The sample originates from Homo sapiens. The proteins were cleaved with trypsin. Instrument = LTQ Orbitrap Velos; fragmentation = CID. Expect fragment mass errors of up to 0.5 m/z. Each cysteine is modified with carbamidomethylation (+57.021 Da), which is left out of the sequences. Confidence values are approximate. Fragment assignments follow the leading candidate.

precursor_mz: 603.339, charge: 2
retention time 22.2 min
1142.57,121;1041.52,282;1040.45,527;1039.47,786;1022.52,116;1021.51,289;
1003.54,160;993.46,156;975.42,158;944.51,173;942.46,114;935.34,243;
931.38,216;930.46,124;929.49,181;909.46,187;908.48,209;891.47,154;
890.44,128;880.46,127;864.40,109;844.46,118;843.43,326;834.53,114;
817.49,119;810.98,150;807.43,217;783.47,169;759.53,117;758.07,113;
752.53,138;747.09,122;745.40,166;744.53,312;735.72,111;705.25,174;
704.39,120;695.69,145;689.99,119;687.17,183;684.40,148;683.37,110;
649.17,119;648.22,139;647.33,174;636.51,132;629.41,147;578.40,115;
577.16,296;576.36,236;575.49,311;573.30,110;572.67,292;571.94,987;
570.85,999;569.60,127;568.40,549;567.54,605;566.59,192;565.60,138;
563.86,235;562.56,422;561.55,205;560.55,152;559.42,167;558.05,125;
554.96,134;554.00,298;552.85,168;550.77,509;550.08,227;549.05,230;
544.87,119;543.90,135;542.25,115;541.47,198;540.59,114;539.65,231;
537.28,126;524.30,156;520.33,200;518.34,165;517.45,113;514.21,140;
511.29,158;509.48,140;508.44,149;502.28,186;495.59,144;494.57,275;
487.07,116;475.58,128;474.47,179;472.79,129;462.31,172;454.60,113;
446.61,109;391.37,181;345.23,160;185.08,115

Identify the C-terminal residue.
The residue is arginine (R).

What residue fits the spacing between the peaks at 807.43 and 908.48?
With a residue mass of 101.05, threonine (T) matches the gap of 101.05.

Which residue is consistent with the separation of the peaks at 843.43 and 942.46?
Taking the difference yields 99.03, in agreement with valine (V), residue mass 99.07.

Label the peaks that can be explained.
- 1039.47: y9
- 1040.45: y9 isotope
- 843.43: y7
- 744.53: y6
- 1021.51: b9
- 807.43: b7
- 908.48: b8
- 502.28: b5-NH3
- 647.33: b6
- 462.31: b4
- 559.42: y4
- 745.40: y6 isotope
- 345.23: b3-H2O
- 1003.54: b9-H2O
- 891.47: b8-NH3
- 629.41: b6-H2O
- 890.44: b8-H2O
- 844.46: y7 isotope
- 185.08: y1
- 942.46: y8

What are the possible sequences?
R[Label:13C(6)15N(4)]PVVGQCTIR[Label:13C(6)15N(4)] [0.99]

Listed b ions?
b4, b6, b7, b8 and b9.

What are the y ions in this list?
y1, y4, y6, y7, y8 and y9.

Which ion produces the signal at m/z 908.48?
The ion b8 accounts for m/z 908.48: the first 8 residues (RPVVGQCT), charge 1+.

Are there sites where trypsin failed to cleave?
None were missed.